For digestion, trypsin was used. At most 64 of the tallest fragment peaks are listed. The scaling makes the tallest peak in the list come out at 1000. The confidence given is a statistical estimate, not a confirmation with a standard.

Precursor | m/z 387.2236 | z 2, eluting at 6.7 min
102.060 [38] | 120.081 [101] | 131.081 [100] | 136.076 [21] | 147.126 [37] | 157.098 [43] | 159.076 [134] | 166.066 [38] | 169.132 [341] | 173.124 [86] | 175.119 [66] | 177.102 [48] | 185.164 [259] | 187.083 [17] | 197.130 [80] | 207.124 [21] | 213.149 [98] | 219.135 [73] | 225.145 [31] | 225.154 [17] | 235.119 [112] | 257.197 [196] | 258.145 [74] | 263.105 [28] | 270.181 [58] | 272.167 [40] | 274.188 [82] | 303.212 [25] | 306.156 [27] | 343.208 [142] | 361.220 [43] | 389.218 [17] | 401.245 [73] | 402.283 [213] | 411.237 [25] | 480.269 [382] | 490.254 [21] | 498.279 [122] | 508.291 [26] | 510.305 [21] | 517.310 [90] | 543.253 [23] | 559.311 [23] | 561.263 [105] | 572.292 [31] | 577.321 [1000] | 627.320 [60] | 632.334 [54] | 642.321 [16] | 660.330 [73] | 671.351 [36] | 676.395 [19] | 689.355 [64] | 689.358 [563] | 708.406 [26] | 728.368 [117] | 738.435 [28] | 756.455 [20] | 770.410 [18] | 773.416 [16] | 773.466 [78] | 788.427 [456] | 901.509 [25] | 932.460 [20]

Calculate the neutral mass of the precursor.
By the relation M = (m/z − 1.00728) × 2, M is 772.433 Da.

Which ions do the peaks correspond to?
169.132 is a2, 175.119 is y1, 197.130 is b2, 272.167 is y2, 306.156 is PHA internal, 343.208 is y3, 480.269 is y4, 577.321 is y5, 676.395 is y6

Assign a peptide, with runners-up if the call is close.
PVPHAPR
Estimated confidence: 99%

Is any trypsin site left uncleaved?
None present.

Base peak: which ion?
m/z 577.321 is identified as y5, representing the last 5 residues (PHAPR), charge 1+.

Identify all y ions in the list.
y1, y2, y3, y4, y5 and y6.

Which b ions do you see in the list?
b2.